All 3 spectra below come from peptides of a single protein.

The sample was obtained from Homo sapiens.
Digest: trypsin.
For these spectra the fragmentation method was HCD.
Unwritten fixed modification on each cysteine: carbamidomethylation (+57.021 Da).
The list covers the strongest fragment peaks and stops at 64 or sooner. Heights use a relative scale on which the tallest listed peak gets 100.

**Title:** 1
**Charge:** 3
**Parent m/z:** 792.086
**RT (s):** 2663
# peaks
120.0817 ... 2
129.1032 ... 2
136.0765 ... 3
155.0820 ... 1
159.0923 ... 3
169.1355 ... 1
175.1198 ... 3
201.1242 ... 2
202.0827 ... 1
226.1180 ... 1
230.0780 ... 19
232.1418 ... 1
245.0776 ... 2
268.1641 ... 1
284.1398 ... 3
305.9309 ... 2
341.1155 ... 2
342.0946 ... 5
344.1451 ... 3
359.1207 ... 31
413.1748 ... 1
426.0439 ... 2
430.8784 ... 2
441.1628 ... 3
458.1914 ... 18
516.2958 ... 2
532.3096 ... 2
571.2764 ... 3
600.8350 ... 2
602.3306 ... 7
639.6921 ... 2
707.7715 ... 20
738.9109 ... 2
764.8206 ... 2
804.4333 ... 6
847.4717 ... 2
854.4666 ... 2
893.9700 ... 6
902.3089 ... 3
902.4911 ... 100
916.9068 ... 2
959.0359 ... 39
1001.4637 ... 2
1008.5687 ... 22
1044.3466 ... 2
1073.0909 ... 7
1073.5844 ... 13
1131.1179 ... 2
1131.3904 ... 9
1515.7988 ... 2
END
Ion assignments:
| m/z | ion |
|---|---|
| 136.0765 | imm. Y |
| 175.1198 | y1+ |
| 202.0827 | a2+ |
| 230.0780 | b2+ |
| 232.1418 | y2+ |
| 245.0776 | internal DE |
| 342.0946 | b3-NH3+ |
| 344.1451 | internal DEV |
| 359.1207 | b3+ |
| 441.1628 | b4-NH3+ |
| 458.1914 | b4+ |
| 532.3096 | y9++ |
| 571.2764 | b5+ |
| 600.8350 | y10++ |
| 738.9109 | y12++ |
| 804.4333 | y13++ |
| 893.9700 | y15-NH3++ |
| 902.4911 | y15++ |
| 959.0359 | y16++ |
| 1008.5687 | y17++ |
| 1073.0909 | y18++ |
| 1073.5844 | y18++ isotope |
Candidates, best first:
1. NDEVLPVMYIHRQSAYLLGR	very strong

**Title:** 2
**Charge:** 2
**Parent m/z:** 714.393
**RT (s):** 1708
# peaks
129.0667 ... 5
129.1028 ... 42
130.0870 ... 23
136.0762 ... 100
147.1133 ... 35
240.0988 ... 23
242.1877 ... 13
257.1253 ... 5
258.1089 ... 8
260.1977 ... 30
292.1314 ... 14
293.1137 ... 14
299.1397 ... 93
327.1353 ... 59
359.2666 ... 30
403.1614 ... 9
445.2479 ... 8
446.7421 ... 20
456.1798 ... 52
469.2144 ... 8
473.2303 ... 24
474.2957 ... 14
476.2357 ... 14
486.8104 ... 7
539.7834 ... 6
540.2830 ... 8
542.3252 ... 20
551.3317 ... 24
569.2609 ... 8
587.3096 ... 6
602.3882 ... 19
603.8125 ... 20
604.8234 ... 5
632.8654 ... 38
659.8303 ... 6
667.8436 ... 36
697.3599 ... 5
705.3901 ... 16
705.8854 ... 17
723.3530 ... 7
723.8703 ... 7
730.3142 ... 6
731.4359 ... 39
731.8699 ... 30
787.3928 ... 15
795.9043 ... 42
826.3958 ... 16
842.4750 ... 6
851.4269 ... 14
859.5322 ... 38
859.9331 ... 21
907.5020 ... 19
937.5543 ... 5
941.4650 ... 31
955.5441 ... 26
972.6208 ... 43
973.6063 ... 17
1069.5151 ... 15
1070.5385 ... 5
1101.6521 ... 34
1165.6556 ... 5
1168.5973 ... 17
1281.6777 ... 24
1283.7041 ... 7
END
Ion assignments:
| m/z | ion |
|---|---|
| 129.1028 | y1-H2O+ |
| 130.0870 | y1-NH3+ |
| 136.0762 | imm. Y |
| 147.1133 | y1+ |
| 242.1877 | y2-H2O+ |
| 260.1977 | y2+ |
| 293.1137 | internal YE |
| 299.1397 | a2+ |
| 327.1353 | b2+ |
| 359.2666 | y3+ |
| 456.1798 | b3+ |
| 474.2957 | y4+ |
| 486.8104 | y8++ |
| 542.3252 | y9-H2O++ |
| 551.3317 | y9++ |
| 569.2609 | b4+ |
| 602.3882 | y5+ |
| 632.8654 | y10++ |
| 697.3599 | b5+ |
| 705.3901 | prec-H2O++ |
| 705.8854 | prec-NH3++ |
| 731.4359 | y6+ |
| 826.3958 | b6+ |
| 859.5322 | y7+ |
| 972.6208 | y8+ |
| 1069.5151 | b8+ |
| 1101.6521 | y9+ |
| 1168.5973 | b9+ |
| 1281.6777 | b10+ |
Candidates, best first:
1. YYELKEKDVLK	very strong

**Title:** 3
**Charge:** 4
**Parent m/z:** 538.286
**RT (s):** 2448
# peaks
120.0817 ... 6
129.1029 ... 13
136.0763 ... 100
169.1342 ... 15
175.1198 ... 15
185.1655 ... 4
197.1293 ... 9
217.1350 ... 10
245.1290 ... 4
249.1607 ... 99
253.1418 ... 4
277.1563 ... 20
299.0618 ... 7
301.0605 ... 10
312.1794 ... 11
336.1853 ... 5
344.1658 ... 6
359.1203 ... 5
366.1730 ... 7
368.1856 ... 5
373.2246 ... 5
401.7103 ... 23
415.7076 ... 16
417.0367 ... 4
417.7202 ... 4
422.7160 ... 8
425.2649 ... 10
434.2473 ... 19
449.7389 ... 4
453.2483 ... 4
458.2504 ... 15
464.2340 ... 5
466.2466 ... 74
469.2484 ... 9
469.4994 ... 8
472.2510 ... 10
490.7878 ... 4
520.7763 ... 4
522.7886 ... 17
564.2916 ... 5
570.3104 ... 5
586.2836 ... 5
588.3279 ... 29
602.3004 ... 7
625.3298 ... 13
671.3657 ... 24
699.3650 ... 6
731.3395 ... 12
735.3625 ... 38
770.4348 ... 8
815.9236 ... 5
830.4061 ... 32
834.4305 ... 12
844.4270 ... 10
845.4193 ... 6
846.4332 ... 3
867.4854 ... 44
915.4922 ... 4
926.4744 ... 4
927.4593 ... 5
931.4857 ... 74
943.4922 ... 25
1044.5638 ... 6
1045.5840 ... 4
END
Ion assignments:
| m/z | ion |
|---|---|
| 120.0817 | imm. F |
| 136.0763 | imm. Y |
| 169.1342 | internal PV-CO |
| 175.1198 | y1+ |
| 197.1293 | internal PV |
| 217.1350 | internal PF-CO |
| 245.1290 | internal PF |
| 249.1607 | a2+ |
| 277.1563 | b2+ |
| 312.1794 | y2+ |
| 336.1853 | y5-CH4SO++ |
| 344.1658 | internal PVM(ox) |
| 359.1203 | internal NDE |
| 368.1856 | y5++ |
| 373.2246 | internal PFK |
| 417.7202 | y6++ |
| 425.2649 | y3+ |
| 434.2473 | y7-CH4SO++ |
| 466.2466 | y7++ |
| 469.2484 | y15++++ |
| 469.4994 | y15++++ isotope |
| 490.7878 | y8-CH4SO++ |
| 522.7886 | y8++ |
| 588.3279 | y4+ |
| 602.3004 | internal PFKND |
| 625.3298 | y15+++ |
| 671.3657 | y5-CH4SO+ |
| 731.3395 | internal PFKNDE |
| 735.3625 | y5+ |
| 770.4348 | y6-CH4SO+ |
| 834.4305 | y6+ |
| 867.4854 | y7-CH4SO+ |
| 931.4857 | y7+ |
| 1044.5638 | y8+ |
Candidates, best first:
1. LYPFKNDEVLPVM(ox)YIHR	very strong

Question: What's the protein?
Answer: Smad nuclear-interacting protein 1 (SNIP1, Q8TAD8).

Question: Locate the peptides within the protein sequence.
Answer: LYPFKNDEVLPVMYIHR (261-277), NDEVLPVMYIHRQSAYLLGR (266-285), YYELKEKDVLK (349-359).

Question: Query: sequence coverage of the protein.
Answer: 36 of 396 amino acid residues (9%).